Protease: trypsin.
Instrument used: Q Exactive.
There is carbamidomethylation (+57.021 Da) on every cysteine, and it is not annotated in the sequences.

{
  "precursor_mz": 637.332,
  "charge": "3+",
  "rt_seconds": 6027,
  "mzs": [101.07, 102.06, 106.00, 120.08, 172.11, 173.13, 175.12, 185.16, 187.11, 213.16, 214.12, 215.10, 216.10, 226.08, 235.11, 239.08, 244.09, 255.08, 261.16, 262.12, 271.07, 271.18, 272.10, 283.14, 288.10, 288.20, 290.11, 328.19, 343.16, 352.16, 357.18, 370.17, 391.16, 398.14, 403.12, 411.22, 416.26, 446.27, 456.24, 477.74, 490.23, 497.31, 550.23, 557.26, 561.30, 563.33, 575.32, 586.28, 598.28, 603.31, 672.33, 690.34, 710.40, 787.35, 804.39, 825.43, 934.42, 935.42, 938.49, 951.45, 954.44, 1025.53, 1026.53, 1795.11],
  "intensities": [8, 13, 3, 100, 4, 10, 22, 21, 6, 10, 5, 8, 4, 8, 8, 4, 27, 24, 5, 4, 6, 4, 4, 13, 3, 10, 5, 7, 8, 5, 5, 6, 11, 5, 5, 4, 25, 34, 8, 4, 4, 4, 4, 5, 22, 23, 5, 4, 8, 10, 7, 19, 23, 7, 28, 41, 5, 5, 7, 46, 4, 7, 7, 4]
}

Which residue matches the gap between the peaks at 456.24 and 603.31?
The observed gap, 147.07, agrees with the residue mass of phenylalanine (F), 147.07.

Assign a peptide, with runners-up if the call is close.
#1 LVDQFPGQSIDFFGALR (99%)

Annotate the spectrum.
120.08  imm. F
825.43  y7
244.09  int DQ
416.26  y4
563.33  y5
710.40  y6
175.12  y1
185.16  a2
283.14  int PGQ
391.16  int DQF
213.16  b2
288.20  y2
603.31  b5
598.28  int PGQSID
215.10  int VD
101.07  imm. Q
343.16  int VDQ
456.24  b4
1026.53  y9 isotope
1025.53  y9
328.19  b3
370.17  int PGQS
187.11  int VD-CO
575.32  a5
352.16  int FFG
271.18  y2-NH3
216.10  int QS
490.23  int VDQF
586.28  b5-NH3

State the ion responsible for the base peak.
For m/z 120.08, the assignment is imm. F: the immonium ion of phenylalanine.

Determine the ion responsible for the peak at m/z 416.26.
The ion y4 accounts for m/z 416.26: the last 4 residues (GALR), charge 1+.